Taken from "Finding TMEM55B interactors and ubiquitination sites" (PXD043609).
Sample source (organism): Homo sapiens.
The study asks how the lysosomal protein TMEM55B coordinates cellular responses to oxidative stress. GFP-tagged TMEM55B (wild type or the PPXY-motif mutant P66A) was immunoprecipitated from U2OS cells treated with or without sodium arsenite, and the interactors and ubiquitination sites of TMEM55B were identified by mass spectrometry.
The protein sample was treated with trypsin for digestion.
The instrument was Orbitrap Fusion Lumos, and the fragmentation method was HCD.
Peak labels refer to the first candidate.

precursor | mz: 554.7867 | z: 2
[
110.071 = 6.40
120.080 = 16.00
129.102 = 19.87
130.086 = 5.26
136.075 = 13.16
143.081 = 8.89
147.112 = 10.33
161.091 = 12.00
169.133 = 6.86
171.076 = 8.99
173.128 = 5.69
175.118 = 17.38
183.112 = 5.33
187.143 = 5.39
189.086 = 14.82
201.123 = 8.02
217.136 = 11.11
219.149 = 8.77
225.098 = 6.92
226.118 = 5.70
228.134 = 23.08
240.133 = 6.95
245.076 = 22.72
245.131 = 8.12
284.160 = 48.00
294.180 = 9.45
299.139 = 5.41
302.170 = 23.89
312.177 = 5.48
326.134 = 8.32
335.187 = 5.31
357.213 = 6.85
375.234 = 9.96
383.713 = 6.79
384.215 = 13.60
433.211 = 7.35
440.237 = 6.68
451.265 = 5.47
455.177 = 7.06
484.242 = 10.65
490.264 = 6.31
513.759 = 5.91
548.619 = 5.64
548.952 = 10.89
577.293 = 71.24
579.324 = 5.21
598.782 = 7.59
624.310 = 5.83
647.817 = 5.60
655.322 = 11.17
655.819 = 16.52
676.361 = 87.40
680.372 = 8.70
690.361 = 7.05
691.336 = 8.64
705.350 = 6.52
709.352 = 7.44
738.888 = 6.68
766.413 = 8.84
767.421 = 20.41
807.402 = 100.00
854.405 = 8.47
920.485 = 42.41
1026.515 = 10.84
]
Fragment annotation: 175.12 = y1 | 375.23 = y3 | 490.26 = y4 | 577.29 = y5 | 676.36 = y6 | 807.40 = y7 | 920.49 = y8 | 189.09 = b2 | 302.17 = b3 | 433.21 = b4 | 171.08 = b2-18 | 284.16 = b3-18 | 161.09 = a2 | 173.13 = internal-VT-28 | 183.11 = internal-VT-18 | 201.12 = internal-VT | 217.14 = internal-LM-28 | 245.13 = internal-LM
Proposed peptide: STLMVSDVTR - secure
Mods: none
Elemental formula: C45H81N13O17S
Intensity explained: 53%
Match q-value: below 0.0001
Source protein: E3 ubiquitin-protein ligase RNF213 (RNF213, Q63HN8)
Location: 3448-3457
Species: Homo sapiens
Measured neutral mass: 1107.559 Da
Order not shown by the fragments: S1-T2, V8-T9